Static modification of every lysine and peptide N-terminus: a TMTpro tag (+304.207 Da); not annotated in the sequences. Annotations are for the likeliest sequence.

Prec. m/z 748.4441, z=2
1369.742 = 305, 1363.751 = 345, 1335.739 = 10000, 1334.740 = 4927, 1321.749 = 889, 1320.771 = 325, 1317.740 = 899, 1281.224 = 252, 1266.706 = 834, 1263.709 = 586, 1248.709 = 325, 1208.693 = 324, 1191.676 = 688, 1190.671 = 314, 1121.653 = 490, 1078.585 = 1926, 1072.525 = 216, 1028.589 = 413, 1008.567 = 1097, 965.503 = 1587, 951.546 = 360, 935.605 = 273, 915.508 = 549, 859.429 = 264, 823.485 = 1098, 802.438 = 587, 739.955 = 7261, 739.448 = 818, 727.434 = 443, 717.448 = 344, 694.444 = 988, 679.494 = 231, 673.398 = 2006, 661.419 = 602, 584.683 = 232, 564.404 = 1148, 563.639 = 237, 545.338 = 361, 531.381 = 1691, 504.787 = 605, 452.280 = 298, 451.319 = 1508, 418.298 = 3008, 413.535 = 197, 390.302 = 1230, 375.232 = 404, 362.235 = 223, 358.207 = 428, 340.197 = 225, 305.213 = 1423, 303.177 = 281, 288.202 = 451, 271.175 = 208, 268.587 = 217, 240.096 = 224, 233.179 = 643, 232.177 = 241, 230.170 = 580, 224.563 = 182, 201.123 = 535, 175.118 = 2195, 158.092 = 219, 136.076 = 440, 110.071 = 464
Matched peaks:
175.118 y1 +R
288.202 y2 +L
375.232 y3 +S
545.338 y5 +GI
673.398 y6 +Q
802.438 y7 +E
965.503 y8 +Y
1078.585 y9 +L
418.298 b1 +L
531.381 b2 +L
694.444 b3 +Y
823.485 b4 +E
951.546 b5 +Q
1008.567 b6 +G
1121.653 b7 +I
1208.693 b8 +S
158.092 y1-NH3
271.175 y2-NH3
358.207 y3-NH3
1190.671 b8-H2O
390.302 a1
136.076 Imm-Y
305.213 whole tag
Proposed peptide: LLYEQGISLR - 99%
PTMs: only the fixed ones
Monoisotopic mass: 1494.8731 Da
Precursor error: +0.4 ppm
Bonds covered: 9 of 9
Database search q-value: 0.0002
Residues the ladder does not order: none

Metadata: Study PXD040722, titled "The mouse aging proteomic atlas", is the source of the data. The specimen is from Mus musculus. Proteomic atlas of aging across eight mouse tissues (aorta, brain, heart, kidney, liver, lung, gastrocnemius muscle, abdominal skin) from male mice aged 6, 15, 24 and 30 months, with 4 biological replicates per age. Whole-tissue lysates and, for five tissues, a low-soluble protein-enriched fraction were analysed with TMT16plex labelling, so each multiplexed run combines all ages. Sample details: strain: C57BL/6J; genotype: wild type; mixed in run: ages 6, 15, 24 and 30 months. Proteolysis: trypsin. The mass spectrometer used for acquisition was Orbitrap Fusion Lumos.